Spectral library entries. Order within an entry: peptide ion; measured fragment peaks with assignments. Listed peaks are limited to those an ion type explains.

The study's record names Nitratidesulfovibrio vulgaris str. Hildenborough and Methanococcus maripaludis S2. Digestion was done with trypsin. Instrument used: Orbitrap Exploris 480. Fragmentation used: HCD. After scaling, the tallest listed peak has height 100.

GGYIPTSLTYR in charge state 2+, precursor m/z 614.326
```text
837.448;100 "y7"
136.076;34 "immonium Y"
278.114;32 "b3"
419.228;13 "y7^2+"
363.203;7 "a4"
740.395;7 "y6"
639.348;6 "y5"
819.438;3 "y7-H2O"
950.529;3 "y8"
820.430;3 "y7-NH3"
391.199;2 "b4"
175.119;2 "y1"
250.120;2 "a3"
439.233;2 "y3"
475.769;1 "y8^2+"
552.312;1 "y4"
199.108;1 "internal PT"
171.114;1 "internal PT-CO"
```
Chance of being right: 99%

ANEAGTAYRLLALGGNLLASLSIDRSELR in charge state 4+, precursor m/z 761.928
```text
887.176;100 "y25^3+"
954.208;85 "y27^3+ iso1"
910.859;80 "y26^3+"
850.974;64 "y16^2+"
186.088;45 "b2"
943.035;43 "y18^2+"
953.874;43 "y27^3+"
868.500;32 "y24^3+ iso1"
315.131;30 "b3"
822.468;24 "y15^2+"
907.516;24 "y17^2+"
680.391;23 "y12^2+"
169.061;18 "b2-NH3"
834.477;18 "y23^3+"
288.204;17 "y2"
868.171;16 "y24^3+"
623.846;13 "y11^2+"
298.106;13 "b3-NH3"
136.076;12 "immonium Y"
369.144;11 "b4-NH3"
330.697;11 "y5^2+"
244.094;9 "internal NE"
157.134;8 "internal LA-CO"
386.168;8 "b4"
810.813;8 "y22^3+"
175.120;8 "y1"
1047.536;7 "b10"
736.932;7 "y13^2+"
793.949;6 "y14^2+"
756.434;6 "y21^3+"
1231.655;6 "b12"
580.807;6 "b11^2+"
158.094;6 "a2"
185.130;5 "internal LA"
```
Chance of being right: 90%

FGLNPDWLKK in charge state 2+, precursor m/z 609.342
```text
786.454;100 "y6"
120.081;63 "immonium F"
900.498;43 "y7"
205.098;28 "b2"
129.103;26 "y1-H2O"
1070.604;20 "y9"
574.373;16 "y4"
399.168;14 "internal PDW"
318.182;13 "b3"
147.113;13 "y1"
143.118;12 "internal GL-CO"
228.135;12 "internal LN"
432.226;12 "b4"
275.209;11 "y2"
512.252;11 "b5-NH3"
450.752;10 "y7^2+"
535.806;10 "y9^2+"
883.474;10 "y7-NH3"
1013.578;8 "y8"
285.156;8 "internal GLN"
393.731;8 "y6^2+"
177.103;7 "a2"
640.346;7 "internal PDWLK"
130.087;7 "y1-NH3"
442.239;6 "y7-NH3^2+"
689.399;6 "y5"
171.114;6 "internal GL"
626.293;5 "b6-H2O"
388.293;5 "y3"
600.828;5 "parent-NH3^2+"
768.445;5 "y6-H2O"
1053.581;4 "y9-NH3"
507.293;4 "y8^2+"
404.231;4 "a4"
200.140;3 "internal LN-CO"
```
Chance of being right: 99%